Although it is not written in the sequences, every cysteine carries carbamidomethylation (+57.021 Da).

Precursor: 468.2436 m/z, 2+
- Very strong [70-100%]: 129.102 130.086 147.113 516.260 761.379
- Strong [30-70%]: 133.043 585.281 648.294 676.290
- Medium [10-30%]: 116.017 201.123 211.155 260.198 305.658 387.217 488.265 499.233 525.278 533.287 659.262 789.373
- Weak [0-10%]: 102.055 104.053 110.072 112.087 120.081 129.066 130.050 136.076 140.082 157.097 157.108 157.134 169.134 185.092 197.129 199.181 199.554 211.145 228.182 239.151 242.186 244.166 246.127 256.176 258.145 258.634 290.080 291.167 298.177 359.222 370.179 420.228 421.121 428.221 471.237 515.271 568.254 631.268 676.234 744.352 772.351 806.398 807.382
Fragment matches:
147.11 → y_1 +K
260.20 → y_2 +L
420.23 → y_3 +C
256.18 → b_2 +RV
387.22 → b_3 +M
516.26 → b_4 +E
258.63 → b_4^2
676.29 → b_5 +C
789.37 → b_6 +L
129.10 → y_1-18
130.09 → y_1-17
242.19 → y_2-18
239.15 → b_2-17
499.23 → b_4-17
659.26 → b_5-17
772.35 → b_6-17
228.18 → a_2
359.22 → a_3
488.27 → a_4
648.29 → a_5
761.38 → a_6
290.08 → int(EC)
421.12 → int(MEC)
102.06 → imm E
104.05 → imm M
112.09 → imm R-17
133.04 → imm C(cam)
Candidate: RVMECLK
Match confidence: 0.98
Competing matches: none found
Calculated monoisotopic mass: 934.4728 Da | Mass error: -0.2 ppm | Share of listed intensity explained: 71% | Cleavages seen: 5 of 6 | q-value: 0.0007 | Order not shown by the fragments: R1-V2

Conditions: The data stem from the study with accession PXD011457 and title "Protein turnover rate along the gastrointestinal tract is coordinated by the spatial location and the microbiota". Taxonomy: Mus musculus. The study measures protein turnover and expression of intestinal epithelial cell proteins in mice by in vivo stable isotope labelling over time. Five intestinal segments are compared, and germ-free mice are compared with conventionally raised mice. Recorded for this sample: treatment: germ-free. Digestion was done with trypsin. Peptides were fragmented with HCD.